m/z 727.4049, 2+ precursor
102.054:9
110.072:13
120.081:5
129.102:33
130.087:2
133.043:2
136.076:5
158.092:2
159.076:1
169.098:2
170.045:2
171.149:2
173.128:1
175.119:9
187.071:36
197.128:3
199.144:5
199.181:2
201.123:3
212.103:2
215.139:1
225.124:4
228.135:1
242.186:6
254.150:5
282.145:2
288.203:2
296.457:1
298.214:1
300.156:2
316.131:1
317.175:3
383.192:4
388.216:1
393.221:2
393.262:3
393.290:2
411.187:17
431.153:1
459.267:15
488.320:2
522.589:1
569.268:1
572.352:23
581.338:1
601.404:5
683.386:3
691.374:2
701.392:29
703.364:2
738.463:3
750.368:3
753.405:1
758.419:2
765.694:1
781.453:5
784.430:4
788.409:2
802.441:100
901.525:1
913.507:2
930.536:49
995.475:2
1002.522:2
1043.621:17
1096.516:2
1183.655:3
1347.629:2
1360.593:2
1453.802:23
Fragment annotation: y1 +R 175.119 | y2 +L 288.203 | y4 +GN 459.267 | y5 +L 572.352 | y6 +E 701.392 | y7 +T 802.441 | y8 +K 930.536 | y9 +L 1043.621 | b2 +[Gln->pyro-Glu]-QL 225.124 | b3 +G 282.145 | b4 +E 411.187 | y1-NH3 158.092 | y6-H2O 683.386 | y7-H2O 784.430 | y8-NH3 913.507 | a2 197.128 | a3 254.150 | a4 383.192 | p 1453.802 | int(GE-CO) 159.076 | int(GE) 187.071 | int(NL) 228.135 | int(LK) 242.186 | int(LGE) 300.156 | immonium E 102.054
Proposed sequence: [Gln->pyro-Glu]-QLGELKTELGNLR (high)
Modified residues: cyclisation to pyroglutamate on the N-terminus | Formula: C63H108N18O21 | Intensity explained: 72% | Bonds covered: 10 of 12 | Protein: Large ribosomal subunit protein uL29 (G4V5M1) | Position in protein: 20-32

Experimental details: Organism of origin: Schistosoma mansoni. Conditions of this sample: material: esophageal fragment; time: adult, 45 days after mouse infection. Proteins were subjected to digestion with trypsin.